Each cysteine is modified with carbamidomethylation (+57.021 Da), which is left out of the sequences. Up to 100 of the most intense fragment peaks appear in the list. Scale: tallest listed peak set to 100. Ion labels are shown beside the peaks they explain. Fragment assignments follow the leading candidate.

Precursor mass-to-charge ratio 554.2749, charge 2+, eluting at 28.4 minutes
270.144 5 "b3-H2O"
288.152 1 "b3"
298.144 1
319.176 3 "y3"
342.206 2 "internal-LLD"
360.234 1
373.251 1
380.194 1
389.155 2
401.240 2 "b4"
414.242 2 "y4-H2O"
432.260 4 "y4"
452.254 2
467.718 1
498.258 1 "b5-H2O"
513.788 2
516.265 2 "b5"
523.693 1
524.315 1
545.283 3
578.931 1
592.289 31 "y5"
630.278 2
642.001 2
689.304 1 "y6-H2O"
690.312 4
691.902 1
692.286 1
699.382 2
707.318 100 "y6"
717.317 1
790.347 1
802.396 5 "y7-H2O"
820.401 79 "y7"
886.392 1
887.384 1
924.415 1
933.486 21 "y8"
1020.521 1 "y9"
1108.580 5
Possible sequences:
1) SSLLDCISGR (99%)
Molecular formula: C44H78N14O17S
Theoretical neutral mass: 1106.5390 Da
Precursor mass error: -3.4 ppm
Share of listed intensity explained: 87%
Precursor neutral mass: 1106.535 Da

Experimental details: Taxon: Phytophthora nicotianae. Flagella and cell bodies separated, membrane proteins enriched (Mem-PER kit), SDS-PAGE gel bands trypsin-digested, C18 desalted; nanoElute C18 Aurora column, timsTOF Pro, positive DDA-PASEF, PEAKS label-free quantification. Conditions of this sample: material: zoospore flagella membrane fraction; time: zoospore stage; medium: V8 liquid medium, then 2% water agar for 7 days, zoospores released in water; extract: membrane-enriched (Mem-PER), SDS-PAGE gel band in-gel tryptic digest. Proteolysis: trypsin. The spectra were recorded on timsTOF Pro.